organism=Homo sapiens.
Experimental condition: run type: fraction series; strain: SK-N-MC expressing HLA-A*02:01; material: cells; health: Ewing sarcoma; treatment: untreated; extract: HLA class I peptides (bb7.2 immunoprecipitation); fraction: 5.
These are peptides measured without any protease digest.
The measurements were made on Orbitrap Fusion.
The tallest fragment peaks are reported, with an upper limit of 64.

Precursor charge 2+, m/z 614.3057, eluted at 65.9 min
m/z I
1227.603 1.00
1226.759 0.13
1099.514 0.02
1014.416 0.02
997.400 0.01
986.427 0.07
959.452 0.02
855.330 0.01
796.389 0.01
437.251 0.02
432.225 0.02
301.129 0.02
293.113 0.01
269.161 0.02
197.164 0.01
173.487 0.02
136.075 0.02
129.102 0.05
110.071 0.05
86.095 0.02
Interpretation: KIYEFDYHL (near certain, 99%)
Species: Homo sapiens
Peak identities:
imm L/I: 86.095
imm H: 110.071
imm Y: 136.075
y2+: 269.161
y3+: 432.225
b6+: 796.389
b7+: 959.452
y7+: 986.427
y8+: 1099.514
precursor+: 1227.603